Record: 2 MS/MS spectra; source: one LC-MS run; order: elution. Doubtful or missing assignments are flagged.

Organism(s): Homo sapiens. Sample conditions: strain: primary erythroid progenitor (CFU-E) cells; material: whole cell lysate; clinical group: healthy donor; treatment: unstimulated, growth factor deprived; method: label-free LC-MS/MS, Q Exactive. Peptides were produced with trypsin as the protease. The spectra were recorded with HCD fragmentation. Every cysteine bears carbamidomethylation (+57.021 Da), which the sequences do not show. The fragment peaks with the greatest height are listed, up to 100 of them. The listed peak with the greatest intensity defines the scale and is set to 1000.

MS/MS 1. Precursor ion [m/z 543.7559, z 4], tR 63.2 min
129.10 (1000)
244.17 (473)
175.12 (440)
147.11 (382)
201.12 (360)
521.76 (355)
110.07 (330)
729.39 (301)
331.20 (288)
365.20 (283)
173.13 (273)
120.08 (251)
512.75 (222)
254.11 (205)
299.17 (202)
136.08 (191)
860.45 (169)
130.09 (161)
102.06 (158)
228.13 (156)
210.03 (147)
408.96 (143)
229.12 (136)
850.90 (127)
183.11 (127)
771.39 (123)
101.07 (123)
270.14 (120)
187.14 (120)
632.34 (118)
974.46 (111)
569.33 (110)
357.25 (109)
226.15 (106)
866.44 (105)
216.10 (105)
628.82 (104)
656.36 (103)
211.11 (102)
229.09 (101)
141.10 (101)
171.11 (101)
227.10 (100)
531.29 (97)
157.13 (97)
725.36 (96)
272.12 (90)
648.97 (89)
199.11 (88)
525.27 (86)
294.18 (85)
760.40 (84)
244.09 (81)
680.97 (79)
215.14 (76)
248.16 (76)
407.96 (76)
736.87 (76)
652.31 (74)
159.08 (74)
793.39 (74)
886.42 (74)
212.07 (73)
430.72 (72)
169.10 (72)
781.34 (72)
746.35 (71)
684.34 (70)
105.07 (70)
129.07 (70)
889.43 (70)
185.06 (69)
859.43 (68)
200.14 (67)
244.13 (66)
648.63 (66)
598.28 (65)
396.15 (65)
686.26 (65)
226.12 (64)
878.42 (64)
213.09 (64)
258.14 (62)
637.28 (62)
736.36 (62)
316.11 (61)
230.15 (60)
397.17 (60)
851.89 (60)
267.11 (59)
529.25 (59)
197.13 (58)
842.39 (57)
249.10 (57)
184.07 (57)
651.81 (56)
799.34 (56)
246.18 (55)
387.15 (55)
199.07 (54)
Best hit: INN(deam)EDNSQFKDHPTLNER, 60% or IN(deam)NEDNSQFKDHPTLNER, 30% or INNEDNSQFKDHPTLNER via the M+1 peak, 5%
Matched peaks for the leading candidate: 101.07 Imm-Q, 102.06 Imm-E, 110.07 Imm-H, 120.08 Imm-F, 175.12 y1+, 200.14 a2+, 211.11 b2-NH3+, 228.13 b2+, 365.20 y6++, 531.29 y4+, 628.82 y10++, 632.34 y5+, 648.97 y16+++, 684.34 y11-NH3++, 729.39 y6+, 736.36 y12++, 736.87 y12++ isotope, 793.39 y13++, 842.39 y14-NH3++, 850.90 y14++, 866.44 y7+

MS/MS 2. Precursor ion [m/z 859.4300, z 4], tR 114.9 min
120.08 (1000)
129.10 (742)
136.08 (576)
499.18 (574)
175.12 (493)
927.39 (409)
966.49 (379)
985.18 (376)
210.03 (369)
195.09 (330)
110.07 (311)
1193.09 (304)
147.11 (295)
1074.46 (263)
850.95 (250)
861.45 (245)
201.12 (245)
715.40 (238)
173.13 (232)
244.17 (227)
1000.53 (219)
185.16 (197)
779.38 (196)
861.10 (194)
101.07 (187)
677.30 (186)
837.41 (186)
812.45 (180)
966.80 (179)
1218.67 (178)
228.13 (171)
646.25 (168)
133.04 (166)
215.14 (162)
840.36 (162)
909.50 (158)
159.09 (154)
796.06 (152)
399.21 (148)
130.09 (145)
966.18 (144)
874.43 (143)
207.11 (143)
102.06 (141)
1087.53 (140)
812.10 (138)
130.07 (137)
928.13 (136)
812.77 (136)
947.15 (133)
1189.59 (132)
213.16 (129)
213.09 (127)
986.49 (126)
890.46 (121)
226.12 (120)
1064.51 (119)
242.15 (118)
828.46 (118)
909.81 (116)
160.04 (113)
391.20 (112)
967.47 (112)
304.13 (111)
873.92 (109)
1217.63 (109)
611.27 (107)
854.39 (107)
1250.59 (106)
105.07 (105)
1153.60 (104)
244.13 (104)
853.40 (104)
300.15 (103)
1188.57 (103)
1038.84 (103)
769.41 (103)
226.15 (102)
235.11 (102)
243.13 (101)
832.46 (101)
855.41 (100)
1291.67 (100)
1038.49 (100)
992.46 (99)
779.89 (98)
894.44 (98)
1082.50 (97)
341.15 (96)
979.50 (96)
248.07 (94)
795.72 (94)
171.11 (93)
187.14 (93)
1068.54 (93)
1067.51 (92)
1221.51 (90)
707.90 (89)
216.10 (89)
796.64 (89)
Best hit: FSSCGGGGGSFGAGGGFGSRSLVNLGGSKSISISVAR, 60% or another sequence or form, 40%
Matched peaks: 120.08 Imm-F, 133.04 Imm-C(cam), 175.12 y1+, 207.11 a2+, 235.11 b2+, 304.13 b3-H2O+, 769.41 y24+++, 812.10 y26+++, 947.15 y31+++, 966.18 y32+++, 985.18 y33+++, 1087.53 b36+++